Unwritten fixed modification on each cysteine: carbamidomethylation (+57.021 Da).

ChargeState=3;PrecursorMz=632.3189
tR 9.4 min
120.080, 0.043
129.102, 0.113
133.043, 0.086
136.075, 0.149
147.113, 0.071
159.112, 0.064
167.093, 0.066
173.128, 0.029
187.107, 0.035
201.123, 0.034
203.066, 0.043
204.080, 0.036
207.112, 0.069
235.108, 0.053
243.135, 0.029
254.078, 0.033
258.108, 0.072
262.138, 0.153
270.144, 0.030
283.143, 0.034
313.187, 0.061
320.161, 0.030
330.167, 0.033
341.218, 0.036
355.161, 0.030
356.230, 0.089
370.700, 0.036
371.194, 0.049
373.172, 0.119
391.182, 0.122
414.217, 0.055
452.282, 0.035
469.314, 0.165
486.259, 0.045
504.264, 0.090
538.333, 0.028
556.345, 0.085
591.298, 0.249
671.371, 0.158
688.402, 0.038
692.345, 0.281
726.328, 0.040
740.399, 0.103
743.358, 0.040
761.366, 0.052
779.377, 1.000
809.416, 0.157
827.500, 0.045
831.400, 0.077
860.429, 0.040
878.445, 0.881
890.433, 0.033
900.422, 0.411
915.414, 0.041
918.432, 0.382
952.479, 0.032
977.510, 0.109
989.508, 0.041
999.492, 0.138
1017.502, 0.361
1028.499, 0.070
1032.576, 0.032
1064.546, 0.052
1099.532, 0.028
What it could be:
  KNLLSDCSVVSTSLEDK (prob. 99%)
Modified residues: only the fixed ones | Elemental formula: C78H135N21O31S | Monoisotopic mass: 1893.9354 Da | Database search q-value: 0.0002 | Measured neutral mass: 1893.935 Da | Residues the ladder does not order: K1-L3
What each peak is: 147.113: y1, 262.138: y2, 391.182: y3, 504.264: y4, 591.298: y5, 692.345: y6, 779.377: y7, 878.445: y8, 977.510: y9, 1064.546: y10, 356.230: b3, 469.314: b4, 556.345: b5, 671.371: b6, 831.400: b7, 918.432: b8, 1017.502: b9, 129.102: y1-H2O, 373.172: y3-H2O, 486.259: y4-H2O, 761.366: y7-H2O, 860.429: y8-H2O, 452.282: b4-NH3, 538.333: b5-H2O, 900.422: b8-H2O, 999.492: b9-H2O, 890.433: a8, 989.508: a9, 159.112: int SV-CO, 173.128: int LS-CO, 187.107: int SV, 201.123: int LS, 203.066: int SD, 243.135: int LE, 330.167: int SLE, 341.218: int NLL, 133.043: imm C(cam)

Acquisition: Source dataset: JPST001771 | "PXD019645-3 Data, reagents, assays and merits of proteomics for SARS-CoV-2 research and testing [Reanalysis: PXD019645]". Sample conditions: material: cells. The digest was prepared with trypsin. Mass spectrometer: Orbitrap Fusion Lumos.